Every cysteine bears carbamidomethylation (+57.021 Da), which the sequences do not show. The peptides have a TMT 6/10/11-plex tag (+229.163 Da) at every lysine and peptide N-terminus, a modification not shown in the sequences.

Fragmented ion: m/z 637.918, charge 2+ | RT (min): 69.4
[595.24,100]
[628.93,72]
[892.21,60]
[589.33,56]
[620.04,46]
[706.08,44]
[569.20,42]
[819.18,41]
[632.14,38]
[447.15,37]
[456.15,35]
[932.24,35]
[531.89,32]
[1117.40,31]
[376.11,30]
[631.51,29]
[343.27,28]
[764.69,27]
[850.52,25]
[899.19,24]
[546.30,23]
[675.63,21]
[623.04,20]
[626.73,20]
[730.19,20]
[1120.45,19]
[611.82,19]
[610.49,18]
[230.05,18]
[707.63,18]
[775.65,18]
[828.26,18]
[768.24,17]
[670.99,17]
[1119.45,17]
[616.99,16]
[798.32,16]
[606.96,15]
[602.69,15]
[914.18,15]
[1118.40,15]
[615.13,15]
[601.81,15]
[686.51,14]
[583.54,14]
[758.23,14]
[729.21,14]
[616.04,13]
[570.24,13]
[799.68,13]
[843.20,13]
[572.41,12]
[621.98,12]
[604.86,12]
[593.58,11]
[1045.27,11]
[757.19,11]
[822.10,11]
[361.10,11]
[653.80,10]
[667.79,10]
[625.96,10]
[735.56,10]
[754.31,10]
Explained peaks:
343.27,b1
376.11,y1
447.15,y2
456.15,b2
546.30,y3
569.20,b3
570.24,b3 iso1
628.93,parent-H2O^2
706.08,y4
729.21,b4
819.18,y5
828.26,b5
899.19,b6
932.24,y6
Top candidate: LLLCVAK
Match confidence: secure, 99%
PTMs: only the fixed ones | Monoisotopic mass: 1273.8198 Da | Intensity explained: 31% | Cleavages seen: 6 of 6 | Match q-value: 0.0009 | From protein: Ubiquitin carboxyl-terminal hydrolase 34 (Usp34, Q6ZQ93) | Taxon: Mus musculus

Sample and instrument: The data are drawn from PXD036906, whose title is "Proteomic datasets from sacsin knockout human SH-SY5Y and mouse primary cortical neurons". The sample is from Mus musculus. The digesting enzyme was trypsin. MS/MS fragmentation: CID. Fragment masses are of low resolution, good to about 0.5 m/z.